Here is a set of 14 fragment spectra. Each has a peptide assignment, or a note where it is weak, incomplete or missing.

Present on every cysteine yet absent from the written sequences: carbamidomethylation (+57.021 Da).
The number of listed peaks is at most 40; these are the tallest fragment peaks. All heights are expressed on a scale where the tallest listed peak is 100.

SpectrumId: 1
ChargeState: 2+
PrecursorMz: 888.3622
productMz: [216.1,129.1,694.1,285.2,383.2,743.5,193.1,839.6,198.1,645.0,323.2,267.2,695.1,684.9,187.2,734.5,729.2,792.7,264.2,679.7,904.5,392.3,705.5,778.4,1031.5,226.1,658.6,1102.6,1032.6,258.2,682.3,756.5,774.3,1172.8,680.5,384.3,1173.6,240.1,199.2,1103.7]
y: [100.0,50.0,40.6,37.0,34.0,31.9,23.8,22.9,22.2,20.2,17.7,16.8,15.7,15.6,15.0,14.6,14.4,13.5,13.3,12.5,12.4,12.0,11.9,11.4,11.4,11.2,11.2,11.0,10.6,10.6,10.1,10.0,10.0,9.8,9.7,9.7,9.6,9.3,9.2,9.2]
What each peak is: no assignments
Leading candidate: no confident match

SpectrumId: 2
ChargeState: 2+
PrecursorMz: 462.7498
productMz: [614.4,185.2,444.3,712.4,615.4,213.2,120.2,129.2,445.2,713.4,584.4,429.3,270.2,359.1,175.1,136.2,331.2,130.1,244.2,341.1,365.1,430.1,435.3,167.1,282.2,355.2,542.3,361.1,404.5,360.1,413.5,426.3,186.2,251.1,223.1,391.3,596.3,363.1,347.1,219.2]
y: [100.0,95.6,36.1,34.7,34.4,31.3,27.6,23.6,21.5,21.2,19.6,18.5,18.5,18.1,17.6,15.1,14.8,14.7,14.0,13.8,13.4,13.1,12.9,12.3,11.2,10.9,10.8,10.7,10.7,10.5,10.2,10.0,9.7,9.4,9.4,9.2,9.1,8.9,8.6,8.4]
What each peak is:
* 175.1 = y1 +R
* 429.3 = y3 +SS(ph)
* 542.3 = y4 +I
* 712.4 = y6 +GI
* 213.2 = b2 +LV
* 270.2 = b3 +G
* 244.2 = y2-H3PO4
* 331.2 = y3-H3PO4
* 444.3 = y4-H3PO4
* 614.4 = y6-H3PO4
* 185.2 = a2
* 615.4 = y6-H3PO4 13C
Leading candidate: LVGIISS(ph)R
Estimated confidence: 0.85
Could also be: LVGIIS(ph)SR [0.10]
These differ only in where the modification sits.
Modified residues: phosphorylation on S7 | Calculated mass: 923.4841 Da | Explained intensity: 53% | Cleavages seen: 5 of 7 | From protein: Inosine-5'-monophosphate dehydrogenase 2 (IMPDH2, P12268) | Protein's organism: Homo sapiens

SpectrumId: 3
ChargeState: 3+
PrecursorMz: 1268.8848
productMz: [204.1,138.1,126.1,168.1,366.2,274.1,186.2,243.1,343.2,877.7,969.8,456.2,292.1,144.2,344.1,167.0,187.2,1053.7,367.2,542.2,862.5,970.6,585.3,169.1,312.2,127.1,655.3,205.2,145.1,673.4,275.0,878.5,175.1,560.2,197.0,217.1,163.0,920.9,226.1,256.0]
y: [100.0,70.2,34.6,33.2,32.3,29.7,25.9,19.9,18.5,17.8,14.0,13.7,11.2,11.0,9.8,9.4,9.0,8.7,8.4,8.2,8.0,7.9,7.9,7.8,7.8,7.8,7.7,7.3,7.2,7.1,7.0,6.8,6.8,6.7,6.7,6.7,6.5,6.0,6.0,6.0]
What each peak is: no assignments
Leading candidate: unassigned

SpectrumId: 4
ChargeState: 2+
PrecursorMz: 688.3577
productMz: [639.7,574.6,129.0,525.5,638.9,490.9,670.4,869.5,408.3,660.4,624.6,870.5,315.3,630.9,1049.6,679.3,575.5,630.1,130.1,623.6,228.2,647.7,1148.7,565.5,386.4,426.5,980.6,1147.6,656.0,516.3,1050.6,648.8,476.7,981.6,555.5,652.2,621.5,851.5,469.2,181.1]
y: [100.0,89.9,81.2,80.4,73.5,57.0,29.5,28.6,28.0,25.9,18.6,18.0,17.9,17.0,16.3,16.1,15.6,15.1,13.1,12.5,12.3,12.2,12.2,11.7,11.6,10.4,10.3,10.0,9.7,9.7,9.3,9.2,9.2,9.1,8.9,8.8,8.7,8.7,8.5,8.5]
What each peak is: no assignments
Leading candidate: unidentified

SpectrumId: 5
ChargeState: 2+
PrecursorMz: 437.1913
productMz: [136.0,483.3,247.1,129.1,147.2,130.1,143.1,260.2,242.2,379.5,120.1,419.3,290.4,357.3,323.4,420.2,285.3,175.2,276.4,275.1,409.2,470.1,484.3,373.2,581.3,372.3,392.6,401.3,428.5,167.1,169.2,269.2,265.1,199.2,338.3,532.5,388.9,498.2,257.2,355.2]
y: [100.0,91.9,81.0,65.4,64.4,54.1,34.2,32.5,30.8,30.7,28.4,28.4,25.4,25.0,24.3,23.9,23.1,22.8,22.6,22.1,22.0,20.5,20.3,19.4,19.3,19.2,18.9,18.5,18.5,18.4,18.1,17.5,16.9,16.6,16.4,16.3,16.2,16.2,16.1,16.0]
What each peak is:
* 147.2 = y1 +K
* 260.2 = y2 +L
* 357.3 = y3 +P
* 581.3 = y5 +GS(ph)
* 129.1 = y1-H2O
* 483.3 = y5-H3PO4
* 275.1 = b2-H2O
* 419.3 = b4-H3PO4
* 265.1 = a2
* 242.2 = y2-H2O or y5-H3PO4++
* 428.5 = precursor-H2O++
* 136.0 = imm Y
* 484.3 = y5-H3PO4 13C
Leading candidate: EYGS(ph)PLK
Estimated confidence: 0.99
Modified residues: phosphorylation on S4 | Calculated mass: 872.3681 Da | Explained intensity: 45% | Cleavages seen: 4 of 6

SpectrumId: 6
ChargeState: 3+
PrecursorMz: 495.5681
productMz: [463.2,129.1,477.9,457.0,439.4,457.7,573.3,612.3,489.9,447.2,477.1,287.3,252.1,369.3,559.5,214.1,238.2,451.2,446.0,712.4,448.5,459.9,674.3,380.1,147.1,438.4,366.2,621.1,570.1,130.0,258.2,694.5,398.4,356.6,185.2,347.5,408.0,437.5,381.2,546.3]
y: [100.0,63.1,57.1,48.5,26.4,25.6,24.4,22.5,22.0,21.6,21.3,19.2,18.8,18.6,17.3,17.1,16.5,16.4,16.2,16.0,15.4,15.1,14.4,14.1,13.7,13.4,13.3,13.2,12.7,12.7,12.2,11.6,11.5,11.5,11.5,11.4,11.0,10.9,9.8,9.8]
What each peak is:
* 147.1 = y1 +K
* 573.3 = y5
* 287.3 = y5++
* 258.2 = b2 +KE
* 366.2 = b6++
* 457.0 = b7++ +T(ph)
* 129.1 = y1-H2O
* 408.0 = b7-H3PO4++
* 621.1 = b11-H3PO4++
* 463.2 = precursor-H3PO4+++
* 489.9 = precursor-H2O+++
Leading candidate: KESKEET(ph)PEVTK
Estimated confidence: 0.60
Could also be: KES(ph)KEETPEVTK [0.35]
These differ only in where the modification sits.
From protein: Microtubule-associated protein 1B (MAP1B, P46821) | Protein's organism: Homo sapiens

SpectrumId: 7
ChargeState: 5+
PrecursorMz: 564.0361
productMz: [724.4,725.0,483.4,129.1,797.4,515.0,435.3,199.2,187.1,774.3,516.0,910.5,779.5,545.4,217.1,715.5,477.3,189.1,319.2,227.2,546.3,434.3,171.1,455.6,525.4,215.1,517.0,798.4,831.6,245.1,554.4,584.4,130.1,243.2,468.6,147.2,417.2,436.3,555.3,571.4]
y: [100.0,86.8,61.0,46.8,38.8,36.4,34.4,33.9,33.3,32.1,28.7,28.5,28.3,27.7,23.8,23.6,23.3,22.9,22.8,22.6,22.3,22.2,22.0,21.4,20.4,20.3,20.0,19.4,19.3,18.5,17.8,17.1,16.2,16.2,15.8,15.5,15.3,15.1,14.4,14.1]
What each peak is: no assignments
Leading candidate: unidentified

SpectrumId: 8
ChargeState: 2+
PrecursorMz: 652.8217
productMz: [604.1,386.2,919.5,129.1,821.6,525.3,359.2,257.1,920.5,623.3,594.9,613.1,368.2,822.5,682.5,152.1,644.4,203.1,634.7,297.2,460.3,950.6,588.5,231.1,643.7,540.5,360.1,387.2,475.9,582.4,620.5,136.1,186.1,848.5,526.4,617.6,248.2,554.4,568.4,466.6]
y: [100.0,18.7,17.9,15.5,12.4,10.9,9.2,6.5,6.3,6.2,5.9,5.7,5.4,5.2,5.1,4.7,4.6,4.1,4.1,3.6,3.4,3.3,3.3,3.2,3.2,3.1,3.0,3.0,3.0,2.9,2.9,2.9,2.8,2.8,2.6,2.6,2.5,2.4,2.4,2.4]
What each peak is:
* 359.2 = y3 +PSR
* 623.3 = y5 +PS(ph)
* 919.5 = y8 +PAK
* 460.3 = y8++
* 129.1 = b2 +AG
* 257.1 = b3 +K
* 386.2 = b4 +E
* 554.4 = b6 +PA
* 682.5 = b7 +K
* 821.6 = y8-H3PO4
* 950.6 = y9-H3PO4
* 475.9 = y9-H3PO4++
* 568.4 = y11-H3PO4++
* 368.2 = b4-H2O
* 848.5 = b9-H3PO4
* 604.1 = precursor-H3PO4++
* 360.1 = y3 13C
* 387.2 = b4 13C
* 920.5 = y8 13C
Leading candidate: AGKEPAKPS(ph)PSR
Estimated confidence: 0.98
Modified residues: phosphorylation on S9 | Calculated mass: 1303.6286 Da | Explained intensity: 73% | Cleavages seen: 6 of 11 | From protein: RalA-binding protein 1 (RALBP1, Q15311) | Protein's organism: Homo sapiens

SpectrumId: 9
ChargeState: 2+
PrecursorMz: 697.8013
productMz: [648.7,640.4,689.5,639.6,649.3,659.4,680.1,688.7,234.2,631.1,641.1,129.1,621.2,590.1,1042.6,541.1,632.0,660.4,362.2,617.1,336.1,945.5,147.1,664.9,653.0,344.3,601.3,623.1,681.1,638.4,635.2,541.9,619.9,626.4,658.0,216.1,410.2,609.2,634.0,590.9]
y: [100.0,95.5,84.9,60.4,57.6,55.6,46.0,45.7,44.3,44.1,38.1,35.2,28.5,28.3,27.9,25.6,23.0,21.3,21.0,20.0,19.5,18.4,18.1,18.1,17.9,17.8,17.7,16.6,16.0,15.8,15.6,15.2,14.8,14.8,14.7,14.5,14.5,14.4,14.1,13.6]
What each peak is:
* 147.1 = y1 +K
* 234.2 = y2 +S
* 362.2 = y3 +Q
* 659.4 = y6 +PSL
* 1042.6 = y9 +SES(ph)
* 634.0 = y11++ +SH
* 216.1 = b2 +QS
* 129.1 = y1-H2O
* 344.3 = y3-H2O
* 336.1 = b3-NH3
* 638.4 = b6-H3PO4
* 648.7 = precursor-H3PO4++
* 688.7 = precursor-H2O++
* 660.4 = y6 13C
Leading candidate: QSHSES(ph)PSLQSK
Estimated confidence: 0.55
Could also be: QSHS(ph)ESPSLQSK [0.40]
These differ only in where the modification sits.
From protein: Serine/arginine repetitive matrix protein 2 (SRRM2, Q9UQ35) | Protein's organism: Homo sapiens

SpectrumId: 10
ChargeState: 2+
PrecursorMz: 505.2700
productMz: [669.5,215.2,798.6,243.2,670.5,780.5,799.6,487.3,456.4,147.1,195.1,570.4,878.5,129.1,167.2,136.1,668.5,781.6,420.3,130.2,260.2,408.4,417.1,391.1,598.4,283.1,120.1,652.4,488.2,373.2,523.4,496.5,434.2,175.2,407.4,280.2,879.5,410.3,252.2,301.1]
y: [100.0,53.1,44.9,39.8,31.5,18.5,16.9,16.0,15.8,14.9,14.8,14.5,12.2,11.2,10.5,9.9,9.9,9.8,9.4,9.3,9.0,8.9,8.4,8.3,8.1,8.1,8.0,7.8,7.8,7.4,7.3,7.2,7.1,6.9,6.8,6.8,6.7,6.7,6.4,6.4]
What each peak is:
* 147.1 = y1 +K
* 260.2 = y2 +L
* 373.2 = y3 +L
* 668.5 = y5 +S(ph)Q
* 243.2 = b2 +IE
* 129.1 = y1-H2O
* 570.4 = y5-H3PO4
* 669.5 = y6-H3PO4
* 798.6 = y7-H3PO4
* 878.5 = y7-H2O
* 652.4 = b6-H3PO4
* 215.2 = a2
* 456.4 = precursor-H3PO4++
* 670.5 = y6-H3PO4 13C
* 799.6 = y7-H3PO4 13C
Leading candidate: IEVS(ph)QLLK
Estimated confidence: 0.50
Could also be: LEVS(ph)QILK [0.50]
These differ only by I and L, which have the same mass.

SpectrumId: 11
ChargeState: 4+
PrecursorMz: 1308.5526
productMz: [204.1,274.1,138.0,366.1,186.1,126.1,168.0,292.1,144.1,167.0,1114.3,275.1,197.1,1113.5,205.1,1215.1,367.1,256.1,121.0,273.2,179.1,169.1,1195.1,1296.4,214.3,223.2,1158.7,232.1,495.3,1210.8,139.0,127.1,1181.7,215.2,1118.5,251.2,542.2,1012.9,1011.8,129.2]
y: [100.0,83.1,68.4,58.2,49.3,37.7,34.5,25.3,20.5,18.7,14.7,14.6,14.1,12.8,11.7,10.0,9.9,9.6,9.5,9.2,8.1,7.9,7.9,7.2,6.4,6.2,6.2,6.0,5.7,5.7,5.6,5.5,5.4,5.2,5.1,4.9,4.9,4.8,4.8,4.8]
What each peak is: no assignments
Leading candidate: none found

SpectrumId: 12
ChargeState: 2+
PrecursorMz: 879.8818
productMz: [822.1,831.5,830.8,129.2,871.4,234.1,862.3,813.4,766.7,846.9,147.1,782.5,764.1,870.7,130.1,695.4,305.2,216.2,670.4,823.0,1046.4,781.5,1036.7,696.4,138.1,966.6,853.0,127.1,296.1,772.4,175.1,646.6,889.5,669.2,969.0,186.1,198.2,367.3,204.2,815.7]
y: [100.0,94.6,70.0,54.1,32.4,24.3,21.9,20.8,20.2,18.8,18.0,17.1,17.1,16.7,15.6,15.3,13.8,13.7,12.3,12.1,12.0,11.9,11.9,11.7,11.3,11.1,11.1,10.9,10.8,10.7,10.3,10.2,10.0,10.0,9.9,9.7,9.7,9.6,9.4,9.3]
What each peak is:
* 147.1 = y1 +K
* 234.1 = y2 +S
* 305.2 = y3 +A
* 695.4 = y7
* 782.5 = b8
* 129.2 = y1-H2O
* 216.2 = y2-H2O
* 296.1 = b3-H2O
* 367.3 = b4-H2O
* 966.6 = b10-H3PO4
* 830.8 = precursor-H3PO4++
* 871.4 = precursor-H2O++
Leading candidate: EPSAAGRLS(ph)DSSSEASK
Estimated confidence: 0.85
Could also be: EPS(ph)AAGRLSDSSSEASK [0.05]
These differ only in where the modification sits.
Modified residues: phosphorylation on S9 | Calculated mass: 1757.7469 Da | Explained intensity: 35% | Cleavages seen: 5 of 16 | From protein: Sodium channel protein type 1 subunit alpha (SCN1A, P35498) | Protein's organism: Homo sapiens

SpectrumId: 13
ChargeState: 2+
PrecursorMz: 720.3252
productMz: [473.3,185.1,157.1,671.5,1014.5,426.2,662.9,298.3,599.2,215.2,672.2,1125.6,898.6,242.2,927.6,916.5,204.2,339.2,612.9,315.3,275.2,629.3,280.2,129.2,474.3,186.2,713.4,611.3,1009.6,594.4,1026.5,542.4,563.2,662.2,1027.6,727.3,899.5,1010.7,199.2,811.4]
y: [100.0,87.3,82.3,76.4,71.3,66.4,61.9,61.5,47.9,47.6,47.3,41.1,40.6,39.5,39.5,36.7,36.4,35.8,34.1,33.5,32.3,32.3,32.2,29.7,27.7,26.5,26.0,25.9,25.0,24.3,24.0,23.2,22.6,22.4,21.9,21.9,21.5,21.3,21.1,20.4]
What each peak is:
* 204.2 = y2 +GK
* 275.2 = y3 +A
* 473.3 = y5 +PT
* 727.3 = y7 +SS(ph)
* 927.6 = y9 +AE
* 1014.5 = y10 +S
* 185.1 = b2 +SP
* 298.3 = b3 +L
* 426.2 = b4 +Q
* 713.4 = b7 +SAE
* 129.2 = y1-H2O
* 542.4 = y6-H3PO4
* 629.3 = y7-H3PO4
* 315.3 = y7-H3PO4++
* 916.5 = y10-H3PO4
* 280.2 = b3-H2O
* 157.1 = a2
* 671.5 = precursor-H3PO4++
* 474.3 = y5 13C
Leading candidate: SPLQSAESS(ph)PTAGK
Estimated confidence: 0.95
Modified residues: phosphorylation on S9 | Calculated mass: 1438.6341 Da | Explained intensity: 58% | Cleavages seen: 8 of 13 | From protein: Testis-expressed protein 2 (TEX2, Q8IWB9) | Protein's organism: Homo sapiens

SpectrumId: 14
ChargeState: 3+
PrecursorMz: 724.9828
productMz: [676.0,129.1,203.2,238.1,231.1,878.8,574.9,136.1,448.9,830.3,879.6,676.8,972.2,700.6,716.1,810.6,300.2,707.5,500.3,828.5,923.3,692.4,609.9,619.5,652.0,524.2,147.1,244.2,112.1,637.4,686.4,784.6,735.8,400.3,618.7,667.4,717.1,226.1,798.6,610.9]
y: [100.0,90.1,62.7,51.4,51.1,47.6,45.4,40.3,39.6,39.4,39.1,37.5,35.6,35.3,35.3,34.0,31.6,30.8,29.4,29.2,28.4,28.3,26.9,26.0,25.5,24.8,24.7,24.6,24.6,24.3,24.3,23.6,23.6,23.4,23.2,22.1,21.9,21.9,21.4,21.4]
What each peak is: no assignments
Leading candidate: no confident match

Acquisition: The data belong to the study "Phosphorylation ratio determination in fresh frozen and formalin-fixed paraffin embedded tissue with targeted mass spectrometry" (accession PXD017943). This sample is of Homo sapiens origin. The study tests whether targeted parallel reaction monitoring (PRM) can determine phosphorylation ratios of selected phosphosites (AHNAK, CAMK2D, EIF4B, EGFR) in formalin-fixed paraffin-embedded (FFPE) tissue as well as in fresh frozen (FF) tissue. Normal brain and glioblastoma tissues were processed in parallel as FF and FFPE, with stable isotope labelled peptide spikes and repeated processing and injections to assess reproducibility. Instrument used: Orbitrap Fusion Lumos. Low-resolution MS/MS; allow 0.5 m/z on fragment masses.